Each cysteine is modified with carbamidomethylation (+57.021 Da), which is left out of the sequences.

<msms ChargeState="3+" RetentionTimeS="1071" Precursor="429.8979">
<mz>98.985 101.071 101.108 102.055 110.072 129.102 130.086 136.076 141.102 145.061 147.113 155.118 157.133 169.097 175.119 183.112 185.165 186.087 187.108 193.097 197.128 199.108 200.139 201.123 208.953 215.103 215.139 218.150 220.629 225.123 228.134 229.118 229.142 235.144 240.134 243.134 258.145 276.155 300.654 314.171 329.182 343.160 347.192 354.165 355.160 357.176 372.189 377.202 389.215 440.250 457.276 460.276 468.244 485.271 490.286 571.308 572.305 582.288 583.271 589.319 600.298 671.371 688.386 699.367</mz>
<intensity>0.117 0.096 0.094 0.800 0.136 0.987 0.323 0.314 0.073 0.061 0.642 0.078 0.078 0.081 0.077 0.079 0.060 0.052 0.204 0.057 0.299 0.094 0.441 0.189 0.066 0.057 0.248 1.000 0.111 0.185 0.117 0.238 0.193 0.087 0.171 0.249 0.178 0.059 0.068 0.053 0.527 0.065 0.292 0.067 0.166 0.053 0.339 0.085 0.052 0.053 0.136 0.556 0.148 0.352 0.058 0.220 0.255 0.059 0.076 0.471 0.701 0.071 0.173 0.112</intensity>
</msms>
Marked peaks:
ion	m/z
y1	147.11
y2	218.15
y3	347.19
y4	460.28
y5	589.32
y6	688.39
b2	258.15
b3	372.19
b4	485.27
b5	600.30
b5^2+	300.65
b6	699.37
y1-H2O	129.10
y1-NH3	130.09
y2-H2O	200.14
y2-NH3	201.12
y3-H2O	329.18
y5-H2O	571.31
b2-H2O	240.13
b3-NH3	355.16
b4-NH3	468.24
b5-H2O	582.29
b5-NH3	583.27
a1	101.11
a4	457.28
int DV-CO	187.11
int DV	215.10
int EI-CO	215.14
int EI-H2O	225.12
int NI	228.13
int ID	229.12
int EI	243.13
int IEA	314.17
int NID	343.16
int ENI	357.18
imm E	102.06
Candidate peptides:
#1 KENIDVEIEAK - confident, 99%
Modifications: none; Molecular formula: C55H94N14O21; Monoisotopic mass: 1286.6718 Da; Precursor error: +0.1 ppm; Bond coverage: 9 of 10; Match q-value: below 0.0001; Protein: PTS system, Lactose/Cellobiose specific IIB subunit (VSAL_I1659, B6EMG0); Position in protein: 27-37; Species: Aliivibrio salmonicida; Precursor neutral mass: 1286.672 Da; Order not shown by the fragments: K1-E2
Probably mixed in: SGDKLAVQITEK (3+), giving b2 145.06, y2 276.16, y3 377.20, y4 490.29, b6 572.31, b7 671.37

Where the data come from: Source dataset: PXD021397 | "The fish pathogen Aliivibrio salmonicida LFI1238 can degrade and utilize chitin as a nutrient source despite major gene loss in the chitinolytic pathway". Sample species: Aliivibrio salmonicida LFI1238. Recorded for this sample: strain: LFI1238; medium: minimal medium with 1% beta-chitin as sole carbon source; time: mid-exponential phase. Enzymatic digestion was performed using trypsin. The instrument in this experiment was Q Exactive; ions were fragmented by HCD.